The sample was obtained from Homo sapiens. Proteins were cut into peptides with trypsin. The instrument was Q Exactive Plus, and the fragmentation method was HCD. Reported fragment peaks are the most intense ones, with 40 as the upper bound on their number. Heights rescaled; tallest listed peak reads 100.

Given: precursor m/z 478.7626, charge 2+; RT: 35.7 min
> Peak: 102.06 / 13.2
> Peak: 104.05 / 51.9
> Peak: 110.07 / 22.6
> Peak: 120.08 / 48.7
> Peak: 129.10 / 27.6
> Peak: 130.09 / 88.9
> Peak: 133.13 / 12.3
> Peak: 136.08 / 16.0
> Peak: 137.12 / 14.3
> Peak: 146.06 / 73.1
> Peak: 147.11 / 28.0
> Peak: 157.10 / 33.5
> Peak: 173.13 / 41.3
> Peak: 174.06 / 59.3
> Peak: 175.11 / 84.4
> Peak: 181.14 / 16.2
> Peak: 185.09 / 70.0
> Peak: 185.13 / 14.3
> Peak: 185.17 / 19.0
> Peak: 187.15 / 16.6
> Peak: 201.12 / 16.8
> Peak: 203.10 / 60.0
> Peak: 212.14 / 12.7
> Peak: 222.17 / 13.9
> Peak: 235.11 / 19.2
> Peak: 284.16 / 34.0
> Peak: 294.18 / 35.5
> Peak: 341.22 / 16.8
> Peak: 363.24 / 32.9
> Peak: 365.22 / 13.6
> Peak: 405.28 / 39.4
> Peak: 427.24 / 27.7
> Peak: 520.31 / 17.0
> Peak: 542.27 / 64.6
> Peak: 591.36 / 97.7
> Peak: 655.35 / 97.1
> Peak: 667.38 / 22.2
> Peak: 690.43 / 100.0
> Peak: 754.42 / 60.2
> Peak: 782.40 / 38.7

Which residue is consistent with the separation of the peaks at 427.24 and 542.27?
A difference of 115.03 is observed; it matches aspartate (D), residue mass 115.03.

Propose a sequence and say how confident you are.
TTVLDVM[+15.9949]R[+6.0201] (0.99)

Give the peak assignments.
y1 181.14
y3 427.24
y4 542.27
y5 655.35
y6 754.42
b2 203.10
y3-CH4SO 363.24
y5-CH4SO 591.36
y6-CH4SO 690.43
b2-H2O 185.09
b3-H2O 284.16
a2 175.11
imm(M) 104.05